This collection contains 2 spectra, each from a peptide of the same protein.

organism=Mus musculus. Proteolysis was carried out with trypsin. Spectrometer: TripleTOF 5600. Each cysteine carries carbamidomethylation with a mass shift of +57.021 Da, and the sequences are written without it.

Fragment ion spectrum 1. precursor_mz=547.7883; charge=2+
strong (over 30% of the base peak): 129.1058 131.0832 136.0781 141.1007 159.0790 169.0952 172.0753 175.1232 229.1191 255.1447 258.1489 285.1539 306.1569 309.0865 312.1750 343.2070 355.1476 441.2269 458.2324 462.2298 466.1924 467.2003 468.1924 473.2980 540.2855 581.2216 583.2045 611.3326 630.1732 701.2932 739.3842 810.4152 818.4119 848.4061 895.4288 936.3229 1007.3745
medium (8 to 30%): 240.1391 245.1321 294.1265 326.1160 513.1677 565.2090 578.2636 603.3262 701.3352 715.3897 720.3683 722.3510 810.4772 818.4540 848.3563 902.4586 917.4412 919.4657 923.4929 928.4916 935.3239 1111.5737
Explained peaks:
285.1539 b3
312.1750 y2
441.2269 y3
540.2855 y4
611.3326 y5
722.3510 y6-17
739.3842 y6
810.4152 y7
902.4586 b9-18
923.4929 y8
ID: GNLAQAVEHR (prob. 99%)

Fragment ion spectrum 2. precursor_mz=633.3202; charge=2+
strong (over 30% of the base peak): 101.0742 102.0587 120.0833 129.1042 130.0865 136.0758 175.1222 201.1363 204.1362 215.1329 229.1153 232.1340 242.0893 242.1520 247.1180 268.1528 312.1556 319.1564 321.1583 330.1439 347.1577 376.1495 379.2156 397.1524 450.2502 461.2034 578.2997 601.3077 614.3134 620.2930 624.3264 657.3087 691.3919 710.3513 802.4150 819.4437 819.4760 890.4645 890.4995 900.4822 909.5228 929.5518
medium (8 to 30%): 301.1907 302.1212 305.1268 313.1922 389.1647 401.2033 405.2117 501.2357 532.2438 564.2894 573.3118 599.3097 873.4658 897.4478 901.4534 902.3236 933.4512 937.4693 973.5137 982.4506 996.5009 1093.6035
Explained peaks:
120.0833 Imm-F
175.1222 y1
229.1153 b2
312.1556 b3-64
376.1495 b3
379.2156 y3
450.2502 y4
578.2997 y5
691.3919 y6
802.4150 y7-17
819.4437 y7
873.4658 y8-17
890.4995 y8
ID: DLM(+15.99)AQIQAFGR (prob. 99%)

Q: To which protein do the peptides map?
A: Golgb1 protein (Golgb1, B2RWW2).